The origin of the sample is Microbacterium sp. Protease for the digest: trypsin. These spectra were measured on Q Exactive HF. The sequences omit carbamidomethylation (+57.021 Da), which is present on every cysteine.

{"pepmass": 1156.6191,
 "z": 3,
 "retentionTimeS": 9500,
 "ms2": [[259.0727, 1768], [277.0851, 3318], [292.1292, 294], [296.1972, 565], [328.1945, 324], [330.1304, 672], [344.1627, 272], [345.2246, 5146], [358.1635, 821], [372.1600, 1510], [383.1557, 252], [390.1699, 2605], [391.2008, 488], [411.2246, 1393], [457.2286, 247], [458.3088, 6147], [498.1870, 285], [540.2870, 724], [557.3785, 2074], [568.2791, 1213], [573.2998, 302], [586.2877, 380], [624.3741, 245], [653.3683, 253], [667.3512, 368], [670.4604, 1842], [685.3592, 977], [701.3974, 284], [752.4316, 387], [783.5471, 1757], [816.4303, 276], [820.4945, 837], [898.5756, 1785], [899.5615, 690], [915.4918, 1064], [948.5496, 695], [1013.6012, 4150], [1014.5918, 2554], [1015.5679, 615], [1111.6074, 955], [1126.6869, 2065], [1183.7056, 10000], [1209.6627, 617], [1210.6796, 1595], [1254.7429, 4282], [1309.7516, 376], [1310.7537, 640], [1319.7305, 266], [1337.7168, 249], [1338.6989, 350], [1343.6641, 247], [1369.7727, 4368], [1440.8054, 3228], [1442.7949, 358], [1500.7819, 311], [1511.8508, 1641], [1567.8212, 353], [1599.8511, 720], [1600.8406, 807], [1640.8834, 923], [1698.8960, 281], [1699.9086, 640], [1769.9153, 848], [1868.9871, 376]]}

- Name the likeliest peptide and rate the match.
  EM[+15.9949]LPVVDKPAIQYVVEEAADAGIDDILVIIGR (99%)

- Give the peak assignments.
  345.22 -> y3; 458.31 -> y4; 557.38 -> y5; 670.46 -> y6; 783.55 -> y7; 898.58 -> y8; 1013.60 -> y9; 1126.69 -> y10; 1183.71 -> y11; 1254.74 -> y12; 1369.77 -> y13; 1440.81 -> y14; 1511.85 -> y15; 1640.88 -> y16; 1769.92 -> y17; 1868.99 -> y18; 277.09 -> b2; 390.17 -> b3; 586.29 -> b5; 685.36 -> b6; 1209.66 -> b11; 1337.72 -> b12; 1500.78 -> b13; 1599.85 -> b14; 1698.90 -> b15; 328.19 -> y3-NH3; 259.07 -> b2-H2O; 372.16 -> b3-H2O; 568.28 -> b5-H2O; 667.35 -> b6-H2O; 292.13 -> QY internal; 296.20 -> PVV internal; 330.13 -> EEA internal; 358.16 -> VEE internal; 391.20 -> QYV internal; 411.22 -> PVVD internal; 457.23 -> VVEE internal; 573.30 -> PAIQY internal

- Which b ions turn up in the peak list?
  b2, b3, b5, b6, b11, b12, b13, b14 and b15.